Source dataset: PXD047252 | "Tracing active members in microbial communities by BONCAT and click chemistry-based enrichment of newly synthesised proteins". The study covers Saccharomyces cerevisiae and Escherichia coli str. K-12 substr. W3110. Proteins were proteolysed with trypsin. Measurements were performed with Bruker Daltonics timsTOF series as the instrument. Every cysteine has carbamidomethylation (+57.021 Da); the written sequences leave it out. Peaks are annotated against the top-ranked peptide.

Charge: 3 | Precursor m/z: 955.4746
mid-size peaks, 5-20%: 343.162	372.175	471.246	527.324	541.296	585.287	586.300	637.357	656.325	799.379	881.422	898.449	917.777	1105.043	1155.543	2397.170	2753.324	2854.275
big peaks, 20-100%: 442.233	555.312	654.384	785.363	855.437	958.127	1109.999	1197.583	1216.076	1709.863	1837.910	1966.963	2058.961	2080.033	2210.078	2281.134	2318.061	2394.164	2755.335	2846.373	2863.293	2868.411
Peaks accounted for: y15 1709.86, y15^2 855.44, y16 1837.91, y17 1966.96, y18 2080.03, y19^2 1105.04, y21 2394.16, y21^2 1197.58, y24^3 917.78, b3 372.18, b4 471.25, b5 585.29, b6 656.33, b7 785.36, b8 898.45, b10 1155.54, b8-17 881.42, int EVN 343.16
ID: LEEVNAELEQPDVWNEPERAQALGK 90%
Chemical formula: C124H194N34O44; Bond coverage: 9 of 24; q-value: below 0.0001; From protein: Peptide chain release factor 2 (prfB, P66024); Observed mass: 2863.402 Da; Residues the ladder does not order: P11-K25